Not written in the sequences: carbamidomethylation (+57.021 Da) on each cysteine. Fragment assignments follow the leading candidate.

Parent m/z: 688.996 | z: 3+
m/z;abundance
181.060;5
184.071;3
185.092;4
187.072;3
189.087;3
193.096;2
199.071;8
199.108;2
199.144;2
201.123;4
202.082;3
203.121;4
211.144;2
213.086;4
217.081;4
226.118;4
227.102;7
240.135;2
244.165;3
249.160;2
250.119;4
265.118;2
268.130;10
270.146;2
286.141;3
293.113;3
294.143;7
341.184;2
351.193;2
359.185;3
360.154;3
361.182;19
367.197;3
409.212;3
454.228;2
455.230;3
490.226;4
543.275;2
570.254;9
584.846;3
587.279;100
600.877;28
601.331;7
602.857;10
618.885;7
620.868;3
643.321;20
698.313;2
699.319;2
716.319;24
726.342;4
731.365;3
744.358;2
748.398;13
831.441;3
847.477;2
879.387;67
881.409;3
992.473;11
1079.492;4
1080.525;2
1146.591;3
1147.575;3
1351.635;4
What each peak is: 184.07 internal NS-H2O; 185.09 internal PS; 187.07 internal EG; 189.09 a2; 199.07 b2-H2O; 199.11 internal EP-CO; 201.12 internal SL; 202.08 internal NS; 211.14 internal LP; 217.08 b2; 227.10 internal EP; 265.12 internal YE-CO; 268.13 internal PST-H2O; 286.14 internal PST; 293.11 internal YE; 294.14 y5^2; 360.15 internal SANS; 361.18 y3; 409.21 b4-H2O; 490.23 y4; 543.28 internal PSTVSA; 570.25 y5-NH3; 587.28 y5; 698.31 y6-H2O; 716.32 y6; 879.39 y7; 992.47 y8; 1079.49 y9; 1351.64 y12
Best candidate: ESLPSTVSANSLYEPEGER (confidence 99%)
Chemical formula: C87H137N23O35; Monoisotopic mass: 2063.9647 Da; Explained intensity: 66%; Backbone bonds with an ion: 9 of 18; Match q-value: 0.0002; Source protein: Arf-GAP with coiled-coil, ANK repeat and PH domain-containing protein 2 (ACAP2, Q15057); Residues: 574-592; Organism: Homo sapiens; Precursor neutral mass: 2063.966 Da; Order not fixed by the main ion series: E1-S2, L3-V7, S8-N10, G17-R19

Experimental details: The biological material was derived from Homo sapiens. Proteolysis was carried out with trypsin. The data come from Q Exactive. Fragments with a clear isotope pattern were recalculated as singly charged ions.